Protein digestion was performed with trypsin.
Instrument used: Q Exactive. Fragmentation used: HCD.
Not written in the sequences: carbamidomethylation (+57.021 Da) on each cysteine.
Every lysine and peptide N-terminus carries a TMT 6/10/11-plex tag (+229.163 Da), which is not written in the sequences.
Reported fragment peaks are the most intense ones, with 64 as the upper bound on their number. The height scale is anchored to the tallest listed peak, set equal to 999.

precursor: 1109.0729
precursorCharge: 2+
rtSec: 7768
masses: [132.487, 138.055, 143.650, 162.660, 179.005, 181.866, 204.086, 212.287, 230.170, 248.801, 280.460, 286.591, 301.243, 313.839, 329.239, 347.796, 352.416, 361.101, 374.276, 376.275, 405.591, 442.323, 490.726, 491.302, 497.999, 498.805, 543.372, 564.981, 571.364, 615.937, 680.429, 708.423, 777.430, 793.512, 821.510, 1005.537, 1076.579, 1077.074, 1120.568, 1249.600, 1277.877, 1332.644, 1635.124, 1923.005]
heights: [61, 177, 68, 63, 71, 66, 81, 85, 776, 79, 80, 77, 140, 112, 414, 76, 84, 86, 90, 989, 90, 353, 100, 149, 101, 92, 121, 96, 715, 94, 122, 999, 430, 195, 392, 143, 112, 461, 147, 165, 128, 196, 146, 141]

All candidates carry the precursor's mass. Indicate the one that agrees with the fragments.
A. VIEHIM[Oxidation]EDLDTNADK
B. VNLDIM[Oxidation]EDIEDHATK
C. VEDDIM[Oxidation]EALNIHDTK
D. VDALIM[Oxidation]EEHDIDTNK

The answer is A. The counts of b and y ions that match are 11 for A, 2 for B, 2 for C and 2 for D.

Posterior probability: 99%
Labelled peaks:
230.17  cleaved tag
301.24  a1
329.24  b1
376.28  y1
442.32  b2
491.30  y2
543.37  a3
571.36  b3
680.43  a4
708.42  b4
777.43  y5
793.51  a5
821.51  b5
1005.54  y7
1077.07  precursor-CH4SO²⁺
1120.57  y8
1249.60  y9
1332.64  y10-CH4SO